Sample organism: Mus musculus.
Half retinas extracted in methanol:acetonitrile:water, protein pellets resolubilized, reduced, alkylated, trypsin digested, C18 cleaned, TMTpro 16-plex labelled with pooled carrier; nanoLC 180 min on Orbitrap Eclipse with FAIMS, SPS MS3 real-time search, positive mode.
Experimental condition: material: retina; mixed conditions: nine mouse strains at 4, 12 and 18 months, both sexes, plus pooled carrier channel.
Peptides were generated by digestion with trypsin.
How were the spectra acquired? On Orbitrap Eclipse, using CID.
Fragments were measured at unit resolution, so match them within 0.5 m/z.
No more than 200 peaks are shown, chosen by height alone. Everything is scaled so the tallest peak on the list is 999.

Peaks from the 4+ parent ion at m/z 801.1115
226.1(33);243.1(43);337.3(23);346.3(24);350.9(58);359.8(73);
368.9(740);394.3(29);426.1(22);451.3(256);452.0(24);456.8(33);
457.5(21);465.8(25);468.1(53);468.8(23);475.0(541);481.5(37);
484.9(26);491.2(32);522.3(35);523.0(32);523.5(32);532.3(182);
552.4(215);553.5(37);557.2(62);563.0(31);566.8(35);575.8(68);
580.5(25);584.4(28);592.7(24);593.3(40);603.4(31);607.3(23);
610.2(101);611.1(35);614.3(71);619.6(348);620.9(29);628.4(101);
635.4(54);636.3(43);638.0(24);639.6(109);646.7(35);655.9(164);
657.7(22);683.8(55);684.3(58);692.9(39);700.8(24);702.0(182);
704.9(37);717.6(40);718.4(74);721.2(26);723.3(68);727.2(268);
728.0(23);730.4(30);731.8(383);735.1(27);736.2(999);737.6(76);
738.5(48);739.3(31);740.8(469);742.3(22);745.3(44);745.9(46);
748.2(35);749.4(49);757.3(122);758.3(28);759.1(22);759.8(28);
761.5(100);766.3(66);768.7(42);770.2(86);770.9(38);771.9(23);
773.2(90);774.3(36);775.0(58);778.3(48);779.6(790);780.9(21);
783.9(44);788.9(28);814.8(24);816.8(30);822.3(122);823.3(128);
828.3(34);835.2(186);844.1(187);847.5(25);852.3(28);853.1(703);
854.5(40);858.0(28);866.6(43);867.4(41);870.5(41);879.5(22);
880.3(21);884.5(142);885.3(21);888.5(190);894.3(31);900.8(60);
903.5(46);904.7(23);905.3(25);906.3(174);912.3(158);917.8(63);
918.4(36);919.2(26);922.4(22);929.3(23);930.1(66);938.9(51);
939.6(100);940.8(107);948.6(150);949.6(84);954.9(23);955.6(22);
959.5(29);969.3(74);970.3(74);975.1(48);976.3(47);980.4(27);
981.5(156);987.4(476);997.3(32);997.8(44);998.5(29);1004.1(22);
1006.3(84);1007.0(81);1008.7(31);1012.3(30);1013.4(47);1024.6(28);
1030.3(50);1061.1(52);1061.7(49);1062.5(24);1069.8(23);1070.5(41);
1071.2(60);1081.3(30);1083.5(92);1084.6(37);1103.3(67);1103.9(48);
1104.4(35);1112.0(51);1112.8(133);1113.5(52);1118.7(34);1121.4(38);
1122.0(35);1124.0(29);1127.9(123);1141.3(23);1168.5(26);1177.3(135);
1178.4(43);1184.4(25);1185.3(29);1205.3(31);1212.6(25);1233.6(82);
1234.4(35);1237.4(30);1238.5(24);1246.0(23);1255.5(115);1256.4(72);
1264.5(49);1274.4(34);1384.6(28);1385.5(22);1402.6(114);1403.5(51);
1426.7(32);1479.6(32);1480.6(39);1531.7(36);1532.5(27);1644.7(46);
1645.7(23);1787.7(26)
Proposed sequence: [Acetyl]-AEPQPASSGLTDETAFSC[Carbamidomethyl]C[Carbamidomethyl]SDPDPSTK[TMTpro]
Match confidence: 99%
Formula: C126[13C]7H206N32[15N]2O53S2
Calculated monoisotopic mass: 3200.4086 Da
Bond coverage: 12 of 26
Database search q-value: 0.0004
Precursor neutral mass: 3200.417 Da
Order not shown by the fragments: A1-E2, P3-S7, S8-T14, S17-C18, C19-S20, P22-D23
Marked peaks: 243.1 (b2+) | 368.9 (y4++) | 451.3 (y1+) | 475.0 (y6++) | 532.3 (y7++) | 552.4 (y2+) | 553.5 (y2+ M+1) | 639.6 (y3+) | 655.9 (y9++) | 723.3 (b7+) | 736.2 (y4+) | 740.8 (b15-H2O++) | 779.6 (y11++) | 823.3 (b16++) | 853.1 (y12++) | 888.5 (y13++) | 948.6 (y6+) | 949.6 (y6+ M+1) | 1127.9 (b21++) | 1233.6 (b23++) | 1426.7 (b14+)